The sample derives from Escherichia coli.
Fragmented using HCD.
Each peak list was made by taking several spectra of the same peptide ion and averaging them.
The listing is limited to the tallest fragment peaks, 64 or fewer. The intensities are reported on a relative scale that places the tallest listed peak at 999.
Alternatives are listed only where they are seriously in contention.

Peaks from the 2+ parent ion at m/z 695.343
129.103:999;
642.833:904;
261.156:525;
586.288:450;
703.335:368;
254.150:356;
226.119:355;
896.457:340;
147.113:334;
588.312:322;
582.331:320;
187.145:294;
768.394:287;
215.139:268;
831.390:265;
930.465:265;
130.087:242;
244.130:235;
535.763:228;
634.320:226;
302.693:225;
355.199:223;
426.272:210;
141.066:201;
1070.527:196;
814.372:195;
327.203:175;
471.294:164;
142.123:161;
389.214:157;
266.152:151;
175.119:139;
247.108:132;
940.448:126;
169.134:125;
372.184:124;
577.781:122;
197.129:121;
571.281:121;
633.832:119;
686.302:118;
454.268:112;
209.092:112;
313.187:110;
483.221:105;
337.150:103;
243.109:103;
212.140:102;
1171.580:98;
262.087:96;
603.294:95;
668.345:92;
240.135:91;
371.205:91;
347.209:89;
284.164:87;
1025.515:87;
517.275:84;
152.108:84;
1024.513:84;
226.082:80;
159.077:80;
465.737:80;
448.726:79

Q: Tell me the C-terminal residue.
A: Lysine, symbol K.

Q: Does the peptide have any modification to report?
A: Affirmative: carbamidomethylation on M4.

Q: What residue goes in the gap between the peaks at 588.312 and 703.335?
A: The gap equals 115.023 and corresponds to aspartate (D), which has a residue mass of 115.027.

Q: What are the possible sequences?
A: LTGM[Carbamidomethyl]VQDAQQNK 99%

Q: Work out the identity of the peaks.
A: 129.103 y1-H2O | 130.087 y1-NH3 | 147.113 y1 | 187.145 a2 | 197.129 b2-H2O | 215.139 b2 | 244.130 y2-NH3 | 254.150 b3-H2O | 261.156 y2 | 371.205 y3-H2O | 372.184 y3-NH3 | 389.214 y3 | 465.737 y8++ | 517.275 y4 | 571.281 y5-NH3 | 588.312 y5 | 703.335 y6 | 814.372 y7-NH3 | 831.390 y7 | 930.465 y8

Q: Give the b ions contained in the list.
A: b2.

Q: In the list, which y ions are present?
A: y1, y2, y3, y4, y5, y6, y7 and y8.